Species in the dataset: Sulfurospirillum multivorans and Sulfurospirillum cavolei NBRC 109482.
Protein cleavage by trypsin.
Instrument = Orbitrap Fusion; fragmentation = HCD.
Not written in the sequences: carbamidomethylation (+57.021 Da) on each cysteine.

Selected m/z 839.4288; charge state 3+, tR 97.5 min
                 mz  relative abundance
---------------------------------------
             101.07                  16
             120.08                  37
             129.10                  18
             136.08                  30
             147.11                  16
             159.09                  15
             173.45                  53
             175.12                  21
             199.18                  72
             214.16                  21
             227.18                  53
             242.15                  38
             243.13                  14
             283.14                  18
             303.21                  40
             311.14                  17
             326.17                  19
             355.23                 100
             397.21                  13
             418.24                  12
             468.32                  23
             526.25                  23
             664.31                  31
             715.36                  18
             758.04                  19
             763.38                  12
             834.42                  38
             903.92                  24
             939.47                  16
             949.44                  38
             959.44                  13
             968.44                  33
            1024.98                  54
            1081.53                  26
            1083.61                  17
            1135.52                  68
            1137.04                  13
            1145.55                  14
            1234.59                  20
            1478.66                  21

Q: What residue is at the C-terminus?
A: Arginine, written R.

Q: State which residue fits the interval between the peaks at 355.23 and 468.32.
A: Measured gap 113.09 versus residue mass 113.08: a match to leucine or isoleucine (L/I).

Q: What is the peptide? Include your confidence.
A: ILQIIETQVDEVWDAVMDDKR
Probability correct: 0.99
Could also be: none in contention

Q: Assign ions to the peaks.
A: 101.07 (imm(Q)); 159.09 (imm(W)); 175.12 (y(1)+); 199.18 (a(2)+); 214.16 (LQ-CO internal); 227.18 (b(2)+); 242.15 (LQ internal); 243.13 (IE internal); 303.21 (y(2)+); 355.23 (b(3)+); 418.24 (y(3)+); 468.32 (b(4)+); 664.31 (y(5)+); 763.38 (y(6)+); 834.42 (y(7)+); 903.92 (y(15)++); 949.44 (y(8)+); 959.44 (y(16)-H2O++); 968.44 (y(16)++); 1024.98 (y(17)++); 1081.53 (y(18)++); 1135.52 (y(9)+); 1137.04 (y(19)-NH3++); 1145.55 (y(19)++); 1234.59 (y(10)+); 1478.66 (y(12)+)

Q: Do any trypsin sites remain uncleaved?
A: 1 missed, following K20.

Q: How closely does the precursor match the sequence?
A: By calculation the m/z is 839.4282, which means an error of +0.7 ppm.

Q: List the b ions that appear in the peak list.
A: b2, b3 and b4.

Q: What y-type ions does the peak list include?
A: y1, y2, y3, y5, y6, y7, y8, y9, y10, y12, y15, y16, y17, y18 and y19.